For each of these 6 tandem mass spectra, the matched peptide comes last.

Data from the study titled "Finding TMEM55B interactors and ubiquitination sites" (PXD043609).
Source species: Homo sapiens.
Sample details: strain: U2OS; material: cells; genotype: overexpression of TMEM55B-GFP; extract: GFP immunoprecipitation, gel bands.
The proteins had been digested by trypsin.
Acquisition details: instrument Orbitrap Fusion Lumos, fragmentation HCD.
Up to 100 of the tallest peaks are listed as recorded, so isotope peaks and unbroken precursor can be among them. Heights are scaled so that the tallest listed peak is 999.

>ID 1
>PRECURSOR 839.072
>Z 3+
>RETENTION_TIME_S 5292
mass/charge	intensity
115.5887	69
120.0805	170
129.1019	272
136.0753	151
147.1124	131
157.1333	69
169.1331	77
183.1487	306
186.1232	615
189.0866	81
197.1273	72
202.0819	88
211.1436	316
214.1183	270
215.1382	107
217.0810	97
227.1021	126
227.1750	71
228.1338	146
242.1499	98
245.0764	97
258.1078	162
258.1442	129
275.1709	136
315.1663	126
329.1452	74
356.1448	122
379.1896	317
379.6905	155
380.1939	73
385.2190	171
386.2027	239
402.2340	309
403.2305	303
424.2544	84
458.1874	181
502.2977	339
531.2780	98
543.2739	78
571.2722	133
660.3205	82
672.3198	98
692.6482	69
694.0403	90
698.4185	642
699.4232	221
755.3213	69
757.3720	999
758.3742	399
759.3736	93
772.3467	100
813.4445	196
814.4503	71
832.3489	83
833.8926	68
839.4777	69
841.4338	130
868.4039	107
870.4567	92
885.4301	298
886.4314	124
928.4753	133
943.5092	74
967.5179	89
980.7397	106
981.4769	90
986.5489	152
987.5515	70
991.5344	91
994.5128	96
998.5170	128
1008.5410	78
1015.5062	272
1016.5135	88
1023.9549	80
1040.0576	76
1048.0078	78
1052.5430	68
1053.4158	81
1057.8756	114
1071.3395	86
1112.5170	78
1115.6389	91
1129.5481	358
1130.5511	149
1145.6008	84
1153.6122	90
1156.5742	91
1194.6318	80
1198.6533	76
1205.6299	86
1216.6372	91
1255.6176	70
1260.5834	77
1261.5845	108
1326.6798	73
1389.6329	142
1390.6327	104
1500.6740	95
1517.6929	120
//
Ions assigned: 147.1124 [y1]; 275.1709 [y2]; 403.2305 [y3]; 502.2977 [y4]; 698.4185 [y6]; 813.4445 [y7]; 928.4753 [y8]; 1015.5062 [y9]; 1129.5481 [y10]; 1260.5834 [y11]; 1389.6329 [y12]; 1517.6929 [y13]; 214.1183 [b2]; 329.1452 [b3]; 458.1874 [b4]; 571.2722 [b5]; 772.3467 [b7]; 885.4301 [b8]; 998.5170 [b9]; 1255.6176 [b11]; 129.1019 [y1-H2O]; 258.1442 [y2-NH3]; 385.2190 [y3-H2O]; 386.2027 [y3-NH3]; 1112.5170 [y10-NH3]; 755.3213 [b7-NH3]; 868.4039 [b8-NH3]; 981.4769 [b9-NH3]; 186.1232 [a2]; 543.2739 [a5]; 315.1663 [int(ISN)]; 424.2544 [int(PVVQ)]; 699.4232 [y6 isotope]; 814.4503 [y7 isotope]; 886.4314 [b8 isotope]; 1016.5135 [y9 isotope]; 1130.5511 [y10 isotope]; 1261.5845 [y11 isotope]; 1390.6327 [y12 isotope]
Likeliest peptide: NVDEISNLIQEMNSDDPVVQQK, firm, 99%
Formula: C104H171N29O41S
Protein match: Tetratricopeptide repeat protein 12 (TTC12, Q9H892)
Residues: 15-36
Neutral mass: 2514.194 Da

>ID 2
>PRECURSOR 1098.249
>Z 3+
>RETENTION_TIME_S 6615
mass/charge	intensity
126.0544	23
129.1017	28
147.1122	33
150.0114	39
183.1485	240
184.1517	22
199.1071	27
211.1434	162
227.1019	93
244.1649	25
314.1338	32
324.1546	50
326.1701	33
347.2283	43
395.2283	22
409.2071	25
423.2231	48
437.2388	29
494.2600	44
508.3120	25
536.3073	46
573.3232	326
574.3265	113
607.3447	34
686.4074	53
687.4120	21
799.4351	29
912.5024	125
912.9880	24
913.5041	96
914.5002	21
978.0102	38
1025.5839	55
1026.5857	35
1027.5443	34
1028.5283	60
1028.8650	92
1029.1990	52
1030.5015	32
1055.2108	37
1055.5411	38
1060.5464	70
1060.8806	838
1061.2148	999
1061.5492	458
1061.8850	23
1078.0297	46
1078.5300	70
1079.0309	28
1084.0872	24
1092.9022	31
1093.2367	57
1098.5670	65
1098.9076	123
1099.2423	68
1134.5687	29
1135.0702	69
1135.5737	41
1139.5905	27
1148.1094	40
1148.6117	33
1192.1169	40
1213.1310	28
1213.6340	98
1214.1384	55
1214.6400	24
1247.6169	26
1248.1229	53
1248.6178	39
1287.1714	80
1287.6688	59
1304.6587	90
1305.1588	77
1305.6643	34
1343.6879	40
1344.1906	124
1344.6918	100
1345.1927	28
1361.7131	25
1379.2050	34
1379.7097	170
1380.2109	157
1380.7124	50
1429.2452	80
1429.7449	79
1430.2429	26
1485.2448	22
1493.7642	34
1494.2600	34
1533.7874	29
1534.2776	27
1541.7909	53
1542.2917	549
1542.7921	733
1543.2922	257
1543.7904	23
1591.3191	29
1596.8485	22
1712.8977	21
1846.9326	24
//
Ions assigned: 147.1122 [y1]; 347.2283 [y3]; 573.3232 [y5]; 686.4074 [y6]; 912.5024 [y8]; 1025.5839 [y9]; 1596.8485 [y14]; 912.9880 [y16++]; 1213.1310 [y21++]; 1343.6879 [y23++]; 1379.2050 [y24++]; 1541.7909 [y27++]; 1060.5464 [y28+++]; 211.1434 [b2]; 437.2388 [b4]; 536.3073 [b5]; 607.3447 [b6]; 1134.5687 [b20++]; 129.1017 [y1-H2O]; 183.1485 [a2]; 508.3120 [a5]; 314.1338 [int(PES)]; 324.1546 [int(PPE)]; 326.1701 [int(PEV)]; 423.2231 [int(PPEV)]; 494.2600 [int(PPEVA)]; 184.1517 [a2 isotope]; 574.3265 [y5 isotope]; 687.4120 [y6 isotope]; 913.5041 [y8 isotope]; 914.5002 [y8 2nd isotope]; 1026.5857 [y9 isotope]; 1135.0702 [b20++ isotope]; 1135.5737 [b20++ 2nd isotope]; 1344.1906 [y23++ isotope]; 1344.6918 [y23++ 2nd isotope]; 1345.1927 [y23++ 3rd isotope]
Likeliest peptide: LPPEVANFMQLVELDVSRNDIPEIPESIK, good, 90%
Formula: C147H238N36O47S
Protein match: Protein scribble homolog (SCRIB, Q14160)
Residues: 74-102
Neutral mass: 3291.725 Da

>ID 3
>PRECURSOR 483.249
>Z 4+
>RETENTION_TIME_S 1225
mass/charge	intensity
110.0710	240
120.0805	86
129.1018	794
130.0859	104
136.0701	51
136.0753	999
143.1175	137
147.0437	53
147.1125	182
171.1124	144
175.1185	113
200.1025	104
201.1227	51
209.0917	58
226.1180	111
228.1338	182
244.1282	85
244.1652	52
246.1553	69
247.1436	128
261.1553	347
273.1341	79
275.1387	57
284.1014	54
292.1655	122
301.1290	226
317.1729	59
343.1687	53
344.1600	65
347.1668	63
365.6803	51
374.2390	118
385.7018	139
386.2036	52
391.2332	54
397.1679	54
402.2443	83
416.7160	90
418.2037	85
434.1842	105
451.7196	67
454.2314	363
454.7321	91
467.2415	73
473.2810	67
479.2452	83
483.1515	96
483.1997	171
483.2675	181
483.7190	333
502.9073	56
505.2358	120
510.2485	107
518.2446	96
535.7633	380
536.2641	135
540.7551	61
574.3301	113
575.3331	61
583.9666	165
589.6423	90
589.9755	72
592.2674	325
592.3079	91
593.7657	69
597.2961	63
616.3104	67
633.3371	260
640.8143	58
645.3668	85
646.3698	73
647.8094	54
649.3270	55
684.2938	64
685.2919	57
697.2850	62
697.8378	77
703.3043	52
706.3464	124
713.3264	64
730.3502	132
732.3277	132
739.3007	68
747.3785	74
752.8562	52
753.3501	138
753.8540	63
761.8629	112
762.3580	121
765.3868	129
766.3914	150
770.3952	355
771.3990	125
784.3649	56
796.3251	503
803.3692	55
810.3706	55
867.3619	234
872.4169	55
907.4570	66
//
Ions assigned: 147.1125 [y1]; 261.1553 [y2]; 374.2390 [y3]; 770.3952 [y6]; 385.7018 [y6++]; 907.4570 [y7]; 454.2314 [y7++]; 535.7633 [y8++]; 592.3079 [y9++]; 706.3464 [y11++]; 589.6423 [y14+++]; 292.1655 [b2]; 391.2332 [b3]; 633.3371 [b5]; 317.1729 [b5++]; 747.3785 [b6]; 649.3270 [b10++]; 129.1018 [y1-H2O]; 130.0859 [y1-NH3]; 244.1282 [y2-NH3]; 697.8378 [y11-NH3++]; 761.8629 [y12-NH3++]; 275.1387 [b2-NH3]; 616.3104 [b5-NH3]; 730.3502 [b6-NH3]; 365.6803 [b6-NH3++]; 640.8143 [b10-NH3++]; 228.1338 [int(VQ)]; 273.1341 [int(YH-CO)]; 301.1290 [int(YH)]; 397.1679 [int(HC(+57.02)V)]; 510.2485 [int(HC(+57.02)VI)]; 110.0710 [imm H]; 136.0753 [imm Y]; 386.2036 [y6++ isotope]; 454.7321 [y7++ isotope]; 536.2641 [y8++ isotope]; 589.9755 [y14+++ isotope]; 762.3580 [y12-NH3++ isotope]; 771.3990 [y6 isotope]
Likeliest peptide: YKVQNNLYHHC(+57.02)VINK, firm, 99%
Formula: C86H132N26O23S
Protein match: Nuclear pore complex protein Nup160 (NUP160, Q12769)
Residues: 1299-1313
Neutral mass: 1928.967 Da

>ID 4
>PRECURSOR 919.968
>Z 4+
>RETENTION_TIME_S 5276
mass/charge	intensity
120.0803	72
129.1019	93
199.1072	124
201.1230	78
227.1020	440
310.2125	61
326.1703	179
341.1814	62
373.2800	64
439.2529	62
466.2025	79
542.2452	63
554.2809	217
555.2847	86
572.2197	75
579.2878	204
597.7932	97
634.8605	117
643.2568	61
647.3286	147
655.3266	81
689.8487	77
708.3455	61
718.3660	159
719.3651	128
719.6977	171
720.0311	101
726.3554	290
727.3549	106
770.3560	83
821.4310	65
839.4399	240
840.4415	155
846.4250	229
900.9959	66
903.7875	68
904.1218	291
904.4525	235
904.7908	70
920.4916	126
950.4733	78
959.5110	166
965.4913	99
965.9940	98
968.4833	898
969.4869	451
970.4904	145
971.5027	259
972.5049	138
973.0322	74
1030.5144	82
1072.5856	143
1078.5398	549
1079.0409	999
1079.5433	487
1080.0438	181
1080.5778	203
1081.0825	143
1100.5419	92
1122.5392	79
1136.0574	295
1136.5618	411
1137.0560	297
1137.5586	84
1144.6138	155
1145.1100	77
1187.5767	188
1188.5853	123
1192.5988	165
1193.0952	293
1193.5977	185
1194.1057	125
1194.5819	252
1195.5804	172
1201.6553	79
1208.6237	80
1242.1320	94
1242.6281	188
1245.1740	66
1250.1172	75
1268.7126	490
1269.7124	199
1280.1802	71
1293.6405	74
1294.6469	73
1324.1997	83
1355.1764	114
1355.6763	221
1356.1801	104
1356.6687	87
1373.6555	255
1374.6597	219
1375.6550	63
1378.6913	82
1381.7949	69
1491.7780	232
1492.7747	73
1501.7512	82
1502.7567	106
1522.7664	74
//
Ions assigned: 373.2800 [y3]; 971.5027 [y8]; 1100.5419 [y9]; 1187.5767 [y10]; 1373.6555 [y11]; 1501.7512 [y12]; 965.4913 [y16++]; 1078.5398 [y18++]; 1136.0574 [y19++]; 1192.5988 [y20++]; 1242.1320 [y21++]; 1355.1764 [y23++]; 903.7875 [y23+++]; 466.2025 [b4]; 579.2878 [b5]; 726.3554 [b6]; 839.4399 [b7]; 968.4833 [b8]; 1194.5819 [b10]; 597.7932 [b10++]; 1293.6405 [b11]; 647.3286 [b11++]; 129.1019 [y1-H2O]; 708.3455 [b6-H2O]; 821.4310 [b7-H2O]; 950.4733 [b8-H2O]; 199.1072 [int(EP-CO)]; 227.1020 [int(EP)]; 326.1703 [int(PEV)]; 439.2529 [int(PEVL)]; 542.2452 [int(PESVE)]; 554.2809 [int(PEVLD)]; 655.3266 [int(PESVEL)]; 120.0803 [imm F]; 555.2847 [int(PEVLD) isotope]; 727.3549 [b6 isotope]; 840.4415 [b7 isotope]; 965.9940 [y16++ isotope]; 969.4869 [b8 isotope]; 970.4904 [b8 2nd isotope]; 972.5049 [y8 isotope]; 1079.0409 [y18++ isotope]; 1079.5433 [y18++ 2nd isotope]; 1080.0438 [y18++ 3rd isotope]; 1136.5618 [y19++ isotope]; 1137.0560 [y19++ 2nd isotope]; 1137.5586 [y19++ 3rd isotope]; 1188.5853 [y10 isotope]; 1193.0952 [y20++ isotope]; 1193.5977 [y20++ 2nd isotope]; 1194.1057 [y20++ 3rd isotope]; 1195.5804 [b10 isotope]; 1242.6281 [y21++ isotope]; 1294.6469 [b11 isotope]; 1355.6763 [y23++ isotope]; 1356.1801 [y23++ 2nd isotope]; 1374.6597 [y11 isotope]; 1375.6550 [y11 2nd isotope]; 1502.7567 [y12 isotope]
Likeliest peptide: EAHQLFLEPEVLDPESVELKWSEPNEEELIK, good, 90%
Formula: C166H254N38O56
Protein match: Flap endonuclease 1 (FEN1, P39748)
Residues: 278-308
Neutral mass: 3675.843 Da

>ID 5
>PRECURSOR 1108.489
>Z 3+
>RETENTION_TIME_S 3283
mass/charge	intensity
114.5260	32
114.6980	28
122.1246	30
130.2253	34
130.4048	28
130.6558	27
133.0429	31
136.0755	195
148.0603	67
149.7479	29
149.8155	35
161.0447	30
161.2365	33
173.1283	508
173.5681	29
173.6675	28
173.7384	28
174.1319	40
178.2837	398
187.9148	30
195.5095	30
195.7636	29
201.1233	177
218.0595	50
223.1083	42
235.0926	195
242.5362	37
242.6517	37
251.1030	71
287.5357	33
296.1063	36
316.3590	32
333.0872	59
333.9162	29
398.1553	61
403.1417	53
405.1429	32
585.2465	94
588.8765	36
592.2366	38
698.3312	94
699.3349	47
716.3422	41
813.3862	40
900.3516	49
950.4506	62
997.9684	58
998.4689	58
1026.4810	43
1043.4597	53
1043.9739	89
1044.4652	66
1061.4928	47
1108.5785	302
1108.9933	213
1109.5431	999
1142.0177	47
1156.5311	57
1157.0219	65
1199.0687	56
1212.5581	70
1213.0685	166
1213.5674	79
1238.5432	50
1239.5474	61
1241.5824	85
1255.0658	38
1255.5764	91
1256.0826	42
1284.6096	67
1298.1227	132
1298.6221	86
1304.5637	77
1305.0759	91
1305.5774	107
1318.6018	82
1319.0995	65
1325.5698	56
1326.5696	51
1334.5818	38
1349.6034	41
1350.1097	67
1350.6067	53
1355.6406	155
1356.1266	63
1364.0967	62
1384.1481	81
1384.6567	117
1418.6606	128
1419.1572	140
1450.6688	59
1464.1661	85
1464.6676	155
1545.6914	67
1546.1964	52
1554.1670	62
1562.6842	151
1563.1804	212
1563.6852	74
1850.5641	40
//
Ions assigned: 148.0603 [y1]; 235.0926 [y2]; 398.1553 [y3]; 1238.5432 [y12]; 1304.5637 [y24++]; 201.1233 [b2]; 716.3422 [b8]; 813.3862 [b9]; 950.4506 [b10]; 1325.5698 [b14]; 1043.4597 [b20++]; 1212.5581 [b24++]; 585.2465 [b7-H2O]; 698.3312 [b8-H2O]; 173.1283 [a2]; 333.0872 [int(DGC(+57.02))]; 133.0429 [imm C(cam)]; 136.0755 [imm Y]; 699.3349 [b8-H2O isotope]; 1213.0685 [b24++ isotope]; 1213.5674 [b24++ 2nd isotope]; 1239.5474 [y12 isotope]; 1305.0759 [y24++ isotope]; 1305.5774 [y24++ 2nd isotope]; 1326.5696 [b14 isotope]
Likeliest peptide: TVGGC(+57.02)GALPHGASC(+57.02)PYSQERPGAIGLDGC(+57.02)YSE, good, 90%
Formula: C138H211N41O49S3
Protein match: Serine/threonine-protein phosphatase 6 regulatory ankyrin repeat subunit C (ANKRD52, Q8NB46)
Residues: 1045-1076
Neutral mass: 3322.445 Da

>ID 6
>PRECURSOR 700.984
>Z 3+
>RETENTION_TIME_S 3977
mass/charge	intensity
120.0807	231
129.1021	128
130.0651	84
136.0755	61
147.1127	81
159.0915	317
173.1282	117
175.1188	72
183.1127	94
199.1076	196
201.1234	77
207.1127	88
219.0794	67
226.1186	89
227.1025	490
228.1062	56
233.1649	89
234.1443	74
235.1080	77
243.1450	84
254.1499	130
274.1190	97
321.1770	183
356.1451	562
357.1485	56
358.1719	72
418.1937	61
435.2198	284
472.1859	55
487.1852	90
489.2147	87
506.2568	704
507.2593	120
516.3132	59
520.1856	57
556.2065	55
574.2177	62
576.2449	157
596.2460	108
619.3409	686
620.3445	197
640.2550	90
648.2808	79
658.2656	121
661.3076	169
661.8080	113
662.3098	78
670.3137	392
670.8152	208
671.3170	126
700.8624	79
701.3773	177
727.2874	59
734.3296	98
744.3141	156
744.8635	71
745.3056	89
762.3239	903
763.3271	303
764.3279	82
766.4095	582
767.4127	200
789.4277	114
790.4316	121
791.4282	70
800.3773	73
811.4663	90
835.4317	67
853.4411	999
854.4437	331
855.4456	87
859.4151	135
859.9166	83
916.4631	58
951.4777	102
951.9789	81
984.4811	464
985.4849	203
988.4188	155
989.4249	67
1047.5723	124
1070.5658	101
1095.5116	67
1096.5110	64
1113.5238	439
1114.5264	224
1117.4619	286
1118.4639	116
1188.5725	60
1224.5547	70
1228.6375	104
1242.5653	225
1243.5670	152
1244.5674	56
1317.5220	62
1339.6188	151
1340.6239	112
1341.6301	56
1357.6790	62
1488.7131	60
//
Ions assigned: 147.1127 [y1]; 234.1443 [y2]; 321.1770 [y3]; 435.2198 [y4]; 506.2568 [y5]; 619.3409 [y6]; 766.4095 [y7]; 853.4411 [y8]; 984.4811 [y9]; 1113.5238 [y10]; 1242.5653 [y11]; 1339.6188 [y12]; 670.3137 [y12++]; 243.1450 [b2]; 358.1719 [b3]; 489.2147 [b4]; 576.2449 [b5]; 762.3239 [b6]; 988.4188 [b8]; 1117.4619 [b9]; 129.1021 [y1-H2O]; 418.1937 [y4-NH3]; 835.4317 [y8-H2O]; 1095.5116 [y10-H2O]; 1224.5547 [y11-H2O]; 661.3076 [y12-H2O++]; 226.1186 [b2-NH3]; 472.1859 [b4-NH3]; 744.3141 [b6-H2O]; 1317.5220 [b11-H2O]; 734.3296 [a6]; 199.1076 [int(PE-CO)]; 207.1127 [int(SF-CO)]; 219.0794 [int(MS)]; 227.1025 [int(PE)]; 235.1080 [int(SF)]; 274.1190 [int(SW)]; 356.1451 [int(PEE)]; 487.1852 [int(PEEM)]; 520.1856 [int(DMSW)]; 574.2177 [int(PEEMS)]; 120.0807 [imm F]; 159.0915 [imm W]; 228.1062 [int(PE) isotope]; 357.1485 [int(PEE) isotope]; 507.2593 [y5 isotope]; 620.3445 [y6 isotope]; 661.8080 [y12-H2O++ isotope]; 662.3098 [y12-H2O++ 2nd isotope]; 670.8152 [y12++ isotope]; 671.3170 [y12++ 2nd isotope]; 763.3271 [b6 isotope]; 764.3279 [b6 2nd isotope]; 767.4127 [y7 isotope]; 854.4437 [y8 isotope]; 855.4456 [y8 2nd isotope]; 985.4849 [y9 isotope]; 989.4249 [b8 isotope]; 1096.5110 [y10-H2O isotope]; 1114.5264 [y10 isotope]; 1118.4639 [b9 isotope]; 1243.5670 [y11 isotope]; 1244.5674 [y11 2nd isotope]; 1340.6239 [y12 isotope]; 1341.6301 [y12 2nd isotope]
Likeliest peptide: NKDMSWPEEMSFIANSSK, firm, 99%
Formula: C90H137N23O31S2
Protein match: Ubiquitin carboxyl-terminal hydrolase 32 (USP32, Q8NFA0)
Residues: 704-721
Neutral mass: 2099.930 Da